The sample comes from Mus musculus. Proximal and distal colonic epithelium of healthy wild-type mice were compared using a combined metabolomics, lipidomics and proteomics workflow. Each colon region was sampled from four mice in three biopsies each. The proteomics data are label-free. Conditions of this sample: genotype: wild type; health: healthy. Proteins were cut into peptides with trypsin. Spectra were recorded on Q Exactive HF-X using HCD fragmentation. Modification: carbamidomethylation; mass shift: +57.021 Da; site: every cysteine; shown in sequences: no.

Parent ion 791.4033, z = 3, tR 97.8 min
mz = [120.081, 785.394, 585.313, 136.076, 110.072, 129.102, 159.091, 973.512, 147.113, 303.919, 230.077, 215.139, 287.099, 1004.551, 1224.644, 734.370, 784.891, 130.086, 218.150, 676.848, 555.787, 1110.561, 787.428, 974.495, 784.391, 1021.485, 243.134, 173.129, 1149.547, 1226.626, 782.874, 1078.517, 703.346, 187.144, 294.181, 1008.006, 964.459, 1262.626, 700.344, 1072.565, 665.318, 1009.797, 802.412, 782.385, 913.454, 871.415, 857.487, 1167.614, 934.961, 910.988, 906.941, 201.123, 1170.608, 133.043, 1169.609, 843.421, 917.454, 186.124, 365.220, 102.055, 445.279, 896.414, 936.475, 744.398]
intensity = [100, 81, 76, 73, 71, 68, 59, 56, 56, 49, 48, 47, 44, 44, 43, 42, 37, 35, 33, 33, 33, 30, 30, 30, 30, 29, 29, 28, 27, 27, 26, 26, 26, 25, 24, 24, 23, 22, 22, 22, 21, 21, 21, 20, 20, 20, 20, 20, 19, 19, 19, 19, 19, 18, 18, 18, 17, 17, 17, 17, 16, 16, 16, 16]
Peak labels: 147.11 y1 +K, 218.15 y2 +A, 445.28 y4 +NI, 787.43 y7 +VQD, 973.51 y8 +W, 1110.56 y9 +H, 555.79 y9^2+, 910.99 y16^2+, 665.32 b6, 1078.52 b10, 1149.55 b11 +A, 1262.63 b12 +L, 700.34 b13^2+ +H, 906.94 b16^2+ +WVQ, 964.46 b17^2+ +D, 1021.49 b18^2+ +N, 129.10 y1-18, 130.09 y1-17, 201.12 y2-17, 784.39 b14-18^2+, 785.39 parent-18^3+, 110.07 immonium H, 159.09 immonium W, 784.89 b14-18^2+ isotope
Sequence: GNWGHLDQVAALHWVQDNIAK
Posterior probability: 99%
Other candidates: none found
Modified residues: none; Chemical formula: C107H158N32O30; Error: +2.5 ppm; Matched intensity: 42%; Bond coverage: 12 of 20; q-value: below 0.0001; Taxon: Mus musculus; Precursor neutral mass: 2371.188 Da